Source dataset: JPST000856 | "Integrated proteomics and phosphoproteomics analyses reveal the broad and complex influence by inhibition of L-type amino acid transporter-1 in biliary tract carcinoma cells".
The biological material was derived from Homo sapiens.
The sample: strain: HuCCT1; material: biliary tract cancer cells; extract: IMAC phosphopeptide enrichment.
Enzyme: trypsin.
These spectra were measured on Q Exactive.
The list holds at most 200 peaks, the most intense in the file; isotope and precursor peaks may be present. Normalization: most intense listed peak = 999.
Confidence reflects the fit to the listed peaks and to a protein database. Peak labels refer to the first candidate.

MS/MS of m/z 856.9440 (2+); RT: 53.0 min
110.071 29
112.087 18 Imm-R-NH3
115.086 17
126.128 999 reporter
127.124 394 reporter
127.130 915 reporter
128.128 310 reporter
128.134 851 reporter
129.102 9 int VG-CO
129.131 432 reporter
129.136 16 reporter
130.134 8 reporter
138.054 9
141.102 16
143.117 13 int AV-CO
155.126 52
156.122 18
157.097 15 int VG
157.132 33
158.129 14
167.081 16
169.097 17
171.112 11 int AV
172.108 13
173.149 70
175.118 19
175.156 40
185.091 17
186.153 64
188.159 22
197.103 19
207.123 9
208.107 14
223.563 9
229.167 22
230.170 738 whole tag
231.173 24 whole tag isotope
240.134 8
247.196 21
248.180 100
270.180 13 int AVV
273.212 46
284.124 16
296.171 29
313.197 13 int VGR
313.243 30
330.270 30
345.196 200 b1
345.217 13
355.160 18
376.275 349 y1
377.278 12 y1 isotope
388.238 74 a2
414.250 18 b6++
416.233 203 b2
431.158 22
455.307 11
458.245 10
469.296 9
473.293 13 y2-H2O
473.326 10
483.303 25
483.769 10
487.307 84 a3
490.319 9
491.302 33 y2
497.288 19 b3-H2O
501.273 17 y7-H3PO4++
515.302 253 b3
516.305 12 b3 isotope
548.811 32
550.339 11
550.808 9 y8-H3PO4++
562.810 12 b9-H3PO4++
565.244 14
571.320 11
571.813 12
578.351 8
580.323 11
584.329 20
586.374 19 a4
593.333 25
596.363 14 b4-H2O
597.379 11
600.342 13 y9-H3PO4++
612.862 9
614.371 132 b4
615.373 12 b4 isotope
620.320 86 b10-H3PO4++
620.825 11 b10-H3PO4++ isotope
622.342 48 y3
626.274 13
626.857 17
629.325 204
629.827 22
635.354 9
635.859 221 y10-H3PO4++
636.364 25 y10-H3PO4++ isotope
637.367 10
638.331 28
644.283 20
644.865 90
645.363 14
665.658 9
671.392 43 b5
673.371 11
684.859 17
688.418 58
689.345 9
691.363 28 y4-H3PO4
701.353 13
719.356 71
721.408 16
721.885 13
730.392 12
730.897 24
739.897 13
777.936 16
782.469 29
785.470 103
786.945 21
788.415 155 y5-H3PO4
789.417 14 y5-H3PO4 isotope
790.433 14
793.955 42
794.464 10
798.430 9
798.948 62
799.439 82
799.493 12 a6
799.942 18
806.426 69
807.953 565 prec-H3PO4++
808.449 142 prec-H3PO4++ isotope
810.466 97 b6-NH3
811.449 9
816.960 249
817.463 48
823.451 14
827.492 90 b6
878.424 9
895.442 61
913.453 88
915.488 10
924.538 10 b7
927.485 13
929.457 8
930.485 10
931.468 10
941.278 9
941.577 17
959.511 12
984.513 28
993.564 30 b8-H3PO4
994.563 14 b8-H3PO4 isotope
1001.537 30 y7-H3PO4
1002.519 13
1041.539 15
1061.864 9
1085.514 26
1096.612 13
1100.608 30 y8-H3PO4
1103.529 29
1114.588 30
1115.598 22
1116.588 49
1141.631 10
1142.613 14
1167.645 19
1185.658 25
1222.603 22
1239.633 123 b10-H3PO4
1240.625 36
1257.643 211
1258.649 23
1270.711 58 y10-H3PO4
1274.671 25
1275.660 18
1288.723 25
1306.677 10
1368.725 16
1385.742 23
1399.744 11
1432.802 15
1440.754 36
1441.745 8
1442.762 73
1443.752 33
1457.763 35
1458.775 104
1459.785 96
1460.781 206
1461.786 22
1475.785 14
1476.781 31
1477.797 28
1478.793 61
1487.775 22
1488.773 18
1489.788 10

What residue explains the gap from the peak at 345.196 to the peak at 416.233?
The gap equals 71.037 and corresponds to alanine (A), which has a residue mass of 71.037.

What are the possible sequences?
[TMT6plex]-DAVVGRPS[Phospho]MDK[TMT6plex] (confidence 99%)

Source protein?
Atlastin-3 (ATL3, Q6DD88), residues 528 to 538.

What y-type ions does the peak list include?
y1, y2 and y3.